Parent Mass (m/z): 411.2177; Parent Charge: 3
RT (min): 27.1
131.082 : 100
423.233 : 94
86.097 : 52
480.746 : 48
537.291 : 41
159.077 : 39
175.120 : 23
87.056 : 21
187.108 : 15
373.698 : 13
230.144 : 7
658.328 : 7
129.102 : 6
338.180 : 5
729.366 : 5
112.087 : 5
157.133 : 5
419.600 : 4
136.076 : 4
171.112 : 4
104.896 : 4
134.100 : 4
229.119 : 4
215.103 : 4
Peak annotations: 175.12 [y1] | 230.14 [y3++] | 338.18 [y5++] | 373.70 [y6++] | 423.23 [y7++] | 480.75 [y8++] | 537.29 [y9++] | 159.08 [b2] | 658.33 [y5-NH3] | 729.37 [y6-NH3] | 131.08 [a2] | 171.11 [VA internal] | 187.11 [DV-CO internal] | 215.10 [DV internal] | 229.12 [LD internal] | 86.10 [immonium L/I] | 112.09 [immonium R-NH3]
Proposed peptide: SALDVASEQRR
Probability correct: 0.99
Other contenders: -
Mods: none; Formula: C49H86N18O19; Monoisotopic mass: 1230.6317 Da; Error: -0.3 ppm; Matched intensity: 91%; Cleavages seen: 7 of 10; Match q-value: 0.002; Protein: SET binding factor 1 (Sbf1, M0RAP5); Position in protein: 722-732; Protein's organism: Rattus norvegicus; Observed mass: 1230.631 Da

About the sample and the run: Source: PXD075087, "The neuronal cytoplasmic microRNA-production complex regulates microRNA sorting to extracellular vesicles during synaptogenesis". Sample from Rattus norvegicus. Proteomics of TRBP immunoprecipitates from rat primary neurons at 7 days in vitro, to find TRBP-interacting RNA-binding proteins. The study links TRBP to microRNA sorting into extracellular vesicles. Only TRBP immunoprecipitation runs are shown here. Rat primary neurons lysed at 7DIV, immunoprecipitated with anti-TRBP antibody on protein G beads, on-bead trypsin digestion, C18 cleanup, nanoLC on Q Exactive Plus (140 min gradient, top10 DDA). Proteins were digested with trypsin. Instrument for these spectra: Q Exactive Plus.